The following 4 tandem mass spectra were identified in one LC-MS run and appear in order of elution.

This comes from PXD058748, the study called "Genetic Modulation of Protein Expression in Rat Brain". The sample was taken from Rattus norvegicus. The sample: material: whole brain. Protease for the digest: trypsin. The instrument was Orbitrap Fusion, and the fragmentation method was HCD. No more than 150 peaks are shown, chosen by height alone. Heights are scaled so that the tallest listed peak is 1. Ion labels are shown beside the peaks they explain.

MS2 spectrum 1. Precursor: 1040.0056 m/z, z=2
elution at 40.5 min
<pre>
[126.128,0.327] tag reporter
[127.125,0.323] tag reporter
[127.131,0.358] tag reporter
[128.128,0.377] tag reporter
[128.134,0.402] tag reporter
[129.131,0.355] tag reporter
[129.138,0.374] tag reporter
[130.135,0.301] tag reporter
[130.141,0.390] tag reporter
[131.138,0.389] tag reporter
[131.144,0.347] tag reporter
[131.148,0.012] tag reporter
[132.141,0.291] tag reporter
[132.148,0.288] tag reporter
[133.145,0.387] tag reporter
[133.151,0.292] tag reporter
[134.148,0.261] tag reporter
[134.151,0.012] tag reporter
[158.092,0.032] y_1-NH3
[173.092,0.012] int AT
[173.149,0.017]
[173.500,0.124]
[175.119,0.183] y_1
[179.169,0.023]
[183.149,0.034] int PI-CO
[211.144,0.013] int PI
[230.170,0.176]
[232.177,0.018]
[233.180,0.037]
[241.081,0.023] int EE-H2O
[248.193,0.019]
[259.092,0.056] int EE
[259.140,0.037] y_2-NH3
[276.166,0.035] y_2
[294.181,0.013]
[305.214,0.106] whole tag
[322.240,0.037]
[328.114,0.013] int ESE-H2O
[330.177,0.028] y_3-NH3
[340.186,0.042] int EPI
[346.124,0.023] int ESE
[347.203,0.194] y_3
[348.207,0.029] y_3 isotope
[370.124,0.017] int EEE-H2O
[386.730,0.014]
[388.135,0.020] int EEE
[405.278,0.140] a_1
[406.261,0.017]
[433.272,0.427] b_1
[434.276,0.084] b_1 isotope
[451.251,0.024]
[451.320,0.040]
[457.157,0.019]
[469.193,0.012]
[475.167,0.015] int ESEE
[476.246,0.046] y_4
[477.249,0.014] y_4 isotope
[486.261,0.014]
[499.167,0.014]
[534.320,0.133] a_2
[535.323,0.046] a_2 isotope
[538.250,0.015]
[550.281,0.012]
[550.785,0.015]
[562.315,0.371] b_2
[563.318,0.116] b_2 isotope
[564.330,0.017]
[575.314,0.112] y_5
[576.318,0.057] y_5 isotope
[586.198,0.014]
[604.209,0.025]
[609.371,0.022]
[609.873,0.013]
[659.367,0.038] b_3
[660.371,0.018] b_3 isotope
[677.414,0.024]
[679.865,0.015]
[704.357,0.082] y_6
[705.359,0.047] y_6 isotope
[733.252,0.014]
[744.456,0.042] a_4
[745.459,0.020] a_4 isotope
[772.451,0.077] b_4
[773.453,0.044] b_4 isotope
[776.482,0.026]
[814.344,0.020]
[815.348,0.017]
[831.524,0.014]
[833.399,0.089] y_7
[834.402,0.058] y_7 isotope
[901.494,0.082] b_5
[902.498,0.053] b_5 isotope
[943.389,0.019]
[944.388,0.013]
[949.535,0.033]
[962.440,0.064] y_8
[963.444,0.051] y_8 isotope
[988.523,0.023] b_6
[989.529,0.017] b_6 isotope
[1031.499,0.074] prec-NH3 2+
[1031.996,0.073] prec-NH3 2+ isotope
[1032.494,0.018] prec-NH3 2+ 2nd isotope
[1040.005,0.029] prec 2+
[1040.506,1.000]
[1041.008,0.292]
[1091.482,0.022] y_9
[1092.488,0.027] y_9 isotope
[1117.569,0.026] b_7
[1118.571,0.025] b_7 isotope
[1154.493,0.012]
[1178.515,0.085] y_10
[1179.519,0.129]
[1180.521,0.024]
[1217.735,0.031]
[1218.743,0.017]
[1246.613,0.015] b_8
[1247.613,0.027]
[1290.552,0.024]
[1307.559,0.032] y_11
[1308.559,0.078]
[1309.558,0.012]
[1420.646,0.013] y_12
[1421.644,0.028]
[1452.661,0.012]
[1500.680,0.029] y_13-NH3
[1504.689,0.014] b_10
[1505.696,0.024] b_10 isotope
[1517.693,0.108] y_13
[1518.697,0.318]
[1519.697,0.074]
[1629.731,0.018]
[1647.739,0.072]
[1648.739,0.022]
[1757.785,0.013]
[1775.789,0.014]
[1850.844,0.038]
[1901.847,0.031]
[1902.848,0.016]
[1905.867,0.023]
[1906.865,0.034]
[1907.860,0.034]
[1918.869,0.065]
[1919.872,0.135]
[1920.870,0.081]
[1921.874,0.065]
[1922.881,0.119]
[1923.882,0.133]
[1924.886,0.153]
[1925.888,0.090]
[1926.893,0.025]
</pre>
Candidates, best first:
1. [+304.2071]-QEPIESEEEEVEATR, 0.99

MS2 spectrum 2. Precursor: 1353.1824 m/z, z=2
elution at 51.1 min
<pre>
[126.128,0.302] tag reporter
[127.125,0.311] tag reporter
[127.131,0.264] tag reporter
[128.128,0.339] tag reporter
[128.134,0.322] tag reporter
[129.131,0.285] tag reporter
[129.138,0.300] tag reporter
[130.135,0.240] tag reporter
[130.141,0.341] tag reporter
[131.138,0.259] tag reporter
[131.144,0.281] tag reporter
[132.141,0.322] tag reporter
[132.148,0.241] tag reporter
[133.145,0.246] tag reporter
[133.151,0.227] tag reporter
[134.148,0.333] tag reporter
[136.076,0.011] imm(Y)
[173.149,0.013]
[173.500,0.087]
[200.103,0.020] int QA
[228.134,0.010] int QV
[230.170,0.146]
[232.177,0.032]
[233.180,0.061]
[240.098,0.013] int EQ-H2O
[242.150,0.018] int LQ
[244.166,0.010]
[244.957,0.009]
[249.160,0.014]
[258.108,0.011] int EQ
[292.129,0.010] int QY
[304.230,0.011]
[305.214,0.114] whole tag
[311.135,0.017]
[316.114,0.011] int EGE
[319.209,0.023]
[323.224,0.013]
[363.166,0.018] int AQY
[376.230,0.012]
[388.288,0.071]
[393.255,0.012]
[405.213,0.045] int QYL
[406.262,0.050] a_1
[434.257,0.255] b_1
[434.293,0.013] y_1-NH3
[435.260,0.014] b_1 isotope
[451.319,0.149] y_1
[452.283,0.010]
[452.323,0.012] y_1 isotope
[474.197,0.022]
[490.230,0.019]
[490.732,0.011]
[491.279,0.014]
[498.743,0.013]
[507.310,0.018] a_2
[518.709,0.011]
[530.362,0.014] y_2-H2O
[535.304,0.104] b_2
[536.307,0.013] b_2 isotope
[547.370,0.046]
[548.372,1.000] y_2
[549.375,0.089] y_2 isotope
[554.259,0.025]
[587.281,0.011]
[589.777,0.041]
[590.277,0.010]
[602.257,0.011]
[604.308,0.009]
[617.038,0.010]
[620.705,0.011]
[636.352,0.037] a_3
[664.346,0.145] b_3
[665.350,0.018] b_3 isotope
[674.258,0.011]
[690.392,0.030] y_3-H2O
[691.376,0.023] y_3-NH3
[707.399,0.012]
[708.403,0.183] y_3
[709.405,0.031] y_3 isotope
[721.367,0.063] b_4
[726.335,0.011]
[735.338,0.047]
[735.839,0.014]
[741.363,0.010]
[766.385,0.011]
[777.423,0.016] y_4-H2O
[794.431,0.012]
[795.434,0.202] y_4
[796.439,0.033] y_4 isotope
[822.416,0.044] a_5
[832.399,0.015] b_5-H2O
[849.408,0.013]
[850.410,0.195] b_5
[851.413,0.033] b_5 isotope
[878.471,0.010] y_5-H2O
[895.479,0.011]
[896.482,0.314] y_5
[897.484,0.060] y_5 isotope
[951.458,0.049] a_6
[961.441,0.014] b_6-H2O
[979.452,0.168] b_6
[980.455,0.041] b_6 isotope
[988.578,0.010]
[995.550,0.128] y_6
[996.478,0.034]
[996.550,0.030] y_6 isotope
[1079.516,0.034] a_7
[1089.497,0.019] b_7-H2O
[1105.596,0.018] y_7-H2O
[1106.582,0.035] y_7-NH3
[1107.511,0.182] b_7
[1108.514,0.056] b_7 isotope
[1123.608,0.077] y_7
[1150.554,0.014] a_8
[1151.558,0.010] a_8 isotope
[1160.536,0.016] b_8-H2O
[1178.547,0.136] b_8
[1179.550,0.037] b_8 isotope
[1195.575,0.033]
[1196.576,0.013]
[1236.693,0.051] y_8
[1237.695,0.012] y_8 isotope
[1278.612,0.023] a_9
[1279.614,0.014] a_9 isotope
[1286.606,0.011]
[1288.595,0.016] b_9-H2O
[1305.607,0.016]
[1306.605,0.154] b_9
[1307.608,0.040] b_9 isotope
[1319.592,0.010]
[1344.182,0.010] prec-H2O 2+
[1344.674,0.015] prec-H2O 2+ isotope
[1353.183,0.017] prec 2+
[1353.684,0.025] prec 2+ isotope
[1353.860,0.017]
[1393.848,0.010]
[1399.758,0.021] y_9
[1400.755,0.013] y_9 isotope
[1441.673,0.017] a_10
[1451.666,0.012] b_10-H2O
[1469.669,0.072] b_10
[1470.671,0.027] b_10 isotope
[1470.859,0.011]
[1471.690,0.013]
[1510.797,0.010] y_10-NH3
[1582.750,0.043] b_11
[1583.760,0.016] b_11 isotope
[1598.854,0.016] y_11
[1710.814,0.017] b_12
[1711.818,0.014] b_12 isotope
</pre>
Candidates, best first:
1. [+304.2071]-ETEGEEQAQYLQVTSC[+57.0215]PK[+304.2071], 0.99

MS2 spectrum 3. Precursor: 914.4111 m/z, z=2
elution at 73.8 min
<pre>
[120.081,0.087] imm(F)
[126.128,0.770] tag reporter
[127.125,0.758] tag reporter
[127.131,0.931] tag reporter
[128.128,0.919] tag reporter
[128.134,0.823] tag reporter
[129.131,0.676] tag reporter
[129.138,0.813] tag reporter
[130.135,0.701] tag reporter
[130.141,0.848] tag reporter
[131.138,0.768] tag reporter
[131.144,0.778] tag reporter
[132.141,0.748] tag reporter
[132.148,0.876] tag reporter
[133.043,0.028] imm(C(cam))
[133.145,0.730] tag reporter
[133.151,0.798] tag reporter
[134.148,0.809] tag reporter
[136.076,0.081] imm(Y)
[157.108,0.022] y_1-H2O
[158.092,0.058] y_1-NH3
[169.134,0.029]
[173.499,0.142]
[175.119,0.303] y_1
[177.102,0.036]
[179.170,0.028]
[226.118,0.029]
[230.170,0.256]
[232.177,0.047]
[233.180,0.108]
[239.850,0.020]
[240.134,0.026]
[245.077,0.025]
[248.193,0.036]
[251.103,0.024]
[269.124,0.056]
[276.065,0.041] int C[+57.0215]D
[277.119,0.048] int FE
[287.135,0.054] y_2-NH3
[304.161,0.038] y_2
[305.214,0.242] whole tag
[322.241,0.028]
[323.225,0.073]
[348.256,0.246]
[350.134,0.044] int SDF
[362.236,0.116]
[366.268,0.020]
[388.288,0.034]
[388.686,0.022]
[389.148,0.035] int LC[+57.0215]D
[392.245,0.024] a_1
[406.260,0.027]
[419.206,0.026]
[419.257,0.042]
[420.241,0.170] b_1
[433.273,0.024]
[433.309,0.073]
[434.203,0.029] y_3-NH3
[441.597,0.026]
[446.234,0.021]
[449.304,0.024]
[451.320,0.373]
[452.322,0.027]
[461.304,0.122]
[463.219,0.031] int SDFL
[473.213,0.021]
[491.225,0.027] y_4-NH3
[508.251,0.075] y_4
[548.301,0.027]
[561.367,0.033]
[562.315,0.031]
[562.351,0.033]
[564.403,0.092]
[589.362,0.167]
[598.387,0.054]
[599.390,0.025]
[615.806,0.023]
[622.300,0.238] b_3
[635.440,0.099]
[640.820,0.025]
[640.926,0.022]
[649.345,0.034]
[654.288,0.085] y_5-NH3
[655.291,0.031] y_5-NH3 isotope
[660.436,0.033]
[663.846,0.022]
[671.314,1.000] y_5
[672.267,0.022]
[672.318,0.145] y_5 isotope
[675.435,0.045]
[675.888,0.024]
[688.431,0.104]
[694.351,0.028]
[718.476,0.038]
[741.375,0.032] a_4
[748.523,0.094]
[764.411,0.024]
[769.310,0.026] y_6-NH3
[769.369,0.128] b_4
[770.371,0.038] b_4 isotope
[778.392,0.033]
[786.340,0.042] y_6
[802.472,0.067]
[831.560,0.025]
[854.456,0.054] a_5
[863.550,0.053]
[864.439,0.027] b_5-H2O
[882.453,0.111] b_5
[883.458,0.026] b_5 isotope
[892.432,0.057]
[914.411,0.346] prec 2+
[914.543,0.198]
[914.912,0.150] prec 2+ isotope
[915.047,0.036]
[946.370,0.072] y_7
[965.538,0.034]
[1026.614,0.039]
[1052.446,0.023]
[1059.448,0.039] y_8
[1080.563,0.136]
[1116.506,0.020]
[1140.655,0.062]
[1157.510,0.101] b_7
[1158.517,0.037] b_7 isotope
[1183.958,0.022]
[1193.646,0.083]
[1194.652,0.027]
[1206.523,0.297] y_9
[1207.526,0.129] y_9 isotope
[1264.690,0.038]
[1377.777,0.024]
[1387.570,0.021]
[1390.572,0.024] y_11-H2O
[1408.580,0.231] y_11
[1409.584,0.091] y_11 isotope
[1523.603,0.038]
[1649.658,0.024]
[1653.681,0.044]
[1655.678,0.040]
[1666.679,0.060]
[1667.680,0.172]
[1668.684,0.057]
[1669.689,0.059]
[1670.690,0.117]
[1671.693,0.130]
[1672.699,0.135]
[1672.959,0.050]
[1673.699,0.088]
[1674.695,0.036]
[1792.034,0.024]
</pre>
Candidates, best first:
1. [+304.2071]-DSDFLC[+57.0215]DYGFER, 0.99

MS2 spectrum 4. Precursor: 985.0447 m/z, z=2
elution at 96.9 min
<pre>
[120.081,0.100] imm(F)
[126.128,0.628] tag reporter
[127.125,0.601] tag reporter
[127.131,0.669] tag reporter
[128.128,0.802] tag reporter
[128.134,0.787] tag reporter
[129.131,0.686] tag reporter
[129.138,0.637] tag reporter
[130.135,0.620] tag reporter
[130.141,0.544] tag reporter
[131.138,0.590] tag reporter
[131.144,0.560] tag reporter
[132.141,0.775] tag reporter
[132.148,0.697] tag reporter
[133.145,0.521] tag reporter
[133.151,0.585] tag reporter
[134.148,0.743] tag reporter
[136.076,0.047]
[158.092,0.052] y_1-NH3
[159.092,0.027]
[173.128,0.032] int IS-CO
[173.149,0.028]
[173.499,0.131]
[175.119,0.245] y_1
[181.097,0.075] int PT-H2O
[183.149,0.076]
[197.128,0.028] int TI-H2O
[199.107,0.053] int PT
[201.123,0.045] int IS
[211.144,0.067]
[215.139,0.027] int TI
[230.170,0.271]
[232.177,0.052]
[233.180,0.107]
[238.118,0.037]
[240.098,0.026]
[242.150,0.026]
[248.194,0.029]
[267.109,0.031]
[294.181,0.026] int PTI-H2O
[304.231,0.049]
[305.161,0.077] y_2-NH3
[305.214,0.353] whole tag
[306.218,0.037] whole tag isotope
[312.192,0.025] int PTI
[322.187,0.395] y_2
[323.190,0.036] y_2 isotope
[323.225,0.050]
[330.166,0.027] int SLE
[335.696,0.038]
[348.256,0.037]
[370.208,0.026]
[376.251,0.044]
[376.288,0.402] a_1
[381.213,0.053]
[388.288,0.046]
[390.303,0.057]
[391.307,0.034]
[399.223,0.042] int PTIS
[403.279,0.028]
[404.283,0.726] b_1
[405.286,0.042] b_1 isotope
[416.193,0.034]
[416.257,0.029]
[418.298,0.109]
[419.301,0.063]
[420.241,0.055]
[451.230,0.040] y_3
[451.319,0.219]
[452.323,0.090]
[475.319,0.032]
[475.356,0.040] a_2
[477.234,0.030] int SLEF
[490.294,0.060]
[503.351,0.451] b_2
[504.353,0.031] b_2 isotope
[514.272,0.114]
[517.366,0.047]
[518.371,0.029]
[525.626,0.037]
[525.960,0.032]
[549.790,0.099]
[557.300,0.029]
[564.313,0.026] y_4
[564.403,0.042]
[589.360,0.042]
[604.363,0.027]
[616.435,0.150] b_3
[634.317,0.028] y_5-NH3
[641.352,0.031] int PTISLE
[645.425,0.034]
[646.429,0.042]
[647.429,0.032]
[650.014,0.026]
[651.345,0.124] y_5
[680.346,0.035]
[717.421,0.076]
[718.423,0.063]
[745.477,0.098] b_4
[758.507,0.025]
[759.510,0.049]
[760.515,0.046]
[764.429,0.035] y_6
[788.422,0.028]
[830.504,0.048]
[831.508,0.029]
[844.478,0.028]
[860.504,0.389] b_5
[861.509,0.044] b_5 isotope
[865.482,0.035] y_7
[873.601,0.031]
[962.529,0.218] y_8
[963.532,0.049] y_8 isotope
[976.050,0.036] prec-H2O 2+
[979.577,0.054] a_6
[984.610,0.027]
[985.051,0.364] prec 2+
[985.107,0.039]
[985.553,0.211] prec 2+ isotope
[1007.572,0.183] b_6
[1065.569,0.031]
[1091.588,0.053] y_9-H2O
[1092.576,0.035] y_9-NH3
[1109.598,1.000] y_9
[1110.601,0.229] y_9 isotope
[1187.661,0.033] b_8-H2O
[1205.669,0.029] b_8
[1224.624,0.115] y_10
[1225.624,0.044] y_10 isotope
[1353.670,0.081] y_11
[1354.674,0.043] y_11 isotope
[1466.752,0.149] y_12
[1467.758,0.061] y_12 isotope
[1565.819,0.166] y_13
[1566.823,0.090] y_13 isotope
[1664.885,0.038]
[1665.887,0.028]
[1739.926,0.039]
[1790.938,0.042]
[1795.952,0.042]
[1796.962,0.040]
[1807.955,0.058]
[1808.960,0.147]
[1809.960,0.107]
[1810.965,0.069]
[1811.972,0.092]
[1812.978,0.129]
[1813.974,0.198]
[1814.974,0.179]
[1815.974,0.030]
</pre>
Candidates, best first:
1. [+304.2071]-VVLEDFPTISLEFR, 0.90